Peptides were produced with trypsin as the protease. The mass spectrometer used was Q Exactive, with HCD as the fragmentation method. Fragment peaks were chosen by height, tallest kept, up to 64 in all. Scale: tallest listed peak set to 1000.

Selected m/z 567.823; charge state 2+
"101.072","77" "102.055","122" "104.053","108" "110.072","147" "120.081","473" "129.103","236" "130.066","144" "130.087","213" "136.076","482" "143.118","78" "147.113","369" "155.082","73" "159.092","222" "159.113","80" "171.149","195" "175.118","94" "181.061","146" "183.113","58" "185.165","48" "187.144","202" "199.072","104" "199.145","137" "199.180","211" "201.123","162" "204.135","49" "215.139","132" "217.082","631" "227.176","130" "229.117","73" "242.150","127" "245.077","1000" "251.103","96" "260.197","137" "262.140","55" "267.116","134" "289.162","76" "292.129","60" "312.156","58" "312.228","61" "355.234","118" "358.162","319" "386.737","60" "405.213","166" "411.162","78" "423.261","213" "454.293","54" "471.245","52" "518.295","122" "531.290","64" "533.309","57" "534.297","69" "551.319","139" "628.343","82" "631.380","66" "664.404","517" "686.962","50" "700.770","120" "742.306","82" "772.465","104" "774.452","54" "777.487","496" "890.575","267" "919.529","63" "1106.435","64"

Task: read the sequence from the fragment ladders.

With a charge of 2+, the precursor at m/z 567.823 amounts to 1133.631 Da as a neutral molecule.

y series, C-terminal end first, starting from the mass of water plus a proton (19.018):
y1 147.113: +128.095 = K
y2 260.197: +113.084 = L/I
y3 423.261: +163.064 = Y
y4 551.319: +128.058 = Q
y5 664.404: +113.085 = L/I
y6 777.487: +113.083 = L/I
y7 890.575: +113.088 = L/I
Gap between the last y ion and the whole peptide (MH+): 244.06 = a gap, perhaps D + E

We read the b series from the N-terminus, starting from a proton (1.007):
b2 245.077: +244.070 = a gap, perhaps D + E, or M(+15.99) + P
b3 358.162: +113.085 = L/I
b4 471.245: +113.083 = L/I

These steps get as far as (244.070 Da)LLLQYLK, leaving the gaps open. Mass does not tell L from I, so L stands for either.

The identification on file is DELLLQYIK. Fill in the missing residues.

244.070: DE, 244.070 by calculation
The peptide's calculated mass is 1133.633 Da.

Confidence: confident, 99%
Labelled peaks:
* 101.072 = Imm-Q
* 102.055 = Imm-E
* 129.103 = y1-H2O
* 130.087 = y1-NH3
* 136.076 = Imm-Y
* 147.113 = y1
* 199.180 = int(LL-CO)
* 217.082 = a2
* 227.176 = int(LL)
* 242.150 = int(LQ)
* 245.077 = b2
* 260.197 = y2
* 292.129 = int(QY)
* 355.234 = int(LLQ)
* 358.162 = b3
* 405.213 = int(LQY)
* 423.261 = y3
* 471.245 = b4
* 518.295 = int(LLQY)
* 533.309 = y4-H2O
* 534.297 = y4-NH3
* 551.319 = y4
* 664.404 = y5
* 777.487 = y6
* 890.575 = y7